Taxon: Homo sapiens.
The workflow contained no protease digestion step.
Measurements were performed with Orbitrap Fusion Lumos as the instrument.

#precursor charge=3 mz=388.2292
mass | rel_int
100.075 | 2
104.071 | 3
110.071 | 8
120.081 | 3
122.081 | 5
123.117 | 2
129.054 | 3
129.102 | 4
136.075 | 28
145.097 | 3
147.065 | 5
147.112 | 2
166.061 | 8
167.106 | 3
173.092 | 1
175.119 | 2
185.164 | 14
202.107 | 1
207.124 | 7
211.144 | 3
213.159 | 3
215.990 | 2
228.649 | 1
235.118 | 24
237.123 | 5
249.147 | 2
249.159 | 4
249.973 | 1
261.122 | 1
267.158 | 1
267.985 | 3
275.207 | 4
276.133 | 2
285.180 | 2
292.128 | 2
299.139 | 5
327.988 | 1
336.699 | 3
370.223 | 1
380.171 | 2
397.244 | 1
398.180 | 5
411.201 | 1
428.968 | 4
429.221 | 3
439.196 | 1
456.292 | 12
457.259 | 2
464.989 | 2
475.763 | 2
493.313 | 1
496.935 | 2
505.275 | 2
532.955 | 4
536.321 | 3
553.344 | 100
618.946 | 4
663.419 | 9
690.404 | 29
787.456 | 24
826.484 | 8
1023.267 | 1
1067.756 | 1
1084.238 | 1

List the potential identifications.
VLYPHPPLAR - very high, 99%

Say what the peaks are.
[(175.119, "y1"), (456.292, "y4"), (228.649, "y4++"), (553.344, "y5"), (690.404, "y6"), (787.456, "y7"), (475.763, "y8++"), (213.159, "b2"), (536.321, "y5-NH3"), (185.164, "a2"), (207.124, "int PH-CO"), (211.144, "int PL"), (235.118, "int PH"), (261.122, "int YP"), (398.180, "int YPH"), (429.221, "int PHPP"), (110.071, "Imm-H"), (136.075, "Imm-Y")]

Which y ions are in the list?
y1, y4, y5, y6, y7 and y8.